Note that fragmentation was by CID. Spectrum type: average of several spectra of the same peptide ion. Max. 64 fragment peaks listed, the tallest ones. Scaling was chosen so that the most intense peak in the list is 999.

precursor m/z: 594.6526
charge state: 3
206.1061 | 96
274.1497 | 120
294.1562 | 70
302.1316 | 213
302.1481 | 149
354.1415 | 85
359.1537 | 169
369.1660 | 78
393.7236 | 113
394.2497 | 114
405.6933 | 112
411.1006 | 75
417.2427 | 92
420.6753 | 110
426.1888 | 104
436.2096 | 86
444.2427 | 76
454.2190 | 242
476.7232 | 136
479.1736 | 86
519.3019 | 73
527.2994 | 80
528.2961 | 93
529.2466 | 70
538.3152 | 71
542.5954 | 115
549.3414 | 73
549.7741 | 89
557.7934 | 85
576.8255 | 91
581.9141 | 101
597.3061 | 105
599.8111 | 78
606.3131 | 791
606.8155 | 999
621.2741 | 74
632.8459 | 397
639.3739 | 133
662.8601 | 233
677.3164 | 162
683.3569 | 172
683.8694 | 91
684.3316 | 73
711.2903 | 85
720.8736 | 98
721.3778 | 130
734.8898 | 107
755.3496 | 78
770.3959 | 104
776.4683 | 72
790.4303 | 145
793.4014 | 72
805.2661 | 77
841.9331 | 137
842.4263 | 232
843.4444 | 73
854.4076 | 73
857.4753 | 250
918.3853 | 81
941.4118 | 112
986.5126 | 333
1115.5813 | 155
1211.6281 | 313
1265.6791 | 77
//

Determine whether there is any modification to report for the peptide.
No.

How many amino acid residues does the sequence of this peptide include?
Peptide length = 16 residues.

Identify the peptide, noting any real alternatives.
VGSVDIPQEAFHELLK
Confidence: 0.99

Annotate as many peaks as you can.
302.1316 is int SVD, 359.1537 is int GSVD, 393.7236 is y_6++, 426.1888 is int PQEA, 454.2190 is int DIPQ, 557.7934 is y_9++, 597.3061 is y_10-H2O++, 606.3131 is y_10++, 606.8155 is y_10++ M+1, 639.3739 is y_5, 662.8601 is y_11++, 841.9331 is y_15++, 842.4263 is y_15++ M+1, 857.4753 is y_7, 986.5126 is y_8, 1211.6281 is y_10

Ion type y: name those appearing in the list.
y5, y6, y7, y8, y9, y10, y11 and y15.

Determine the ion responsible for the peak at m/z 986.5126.
m/z 986.5126 is identified as y_8, representing the last 8 residues (EAFHELLK), charge 1+.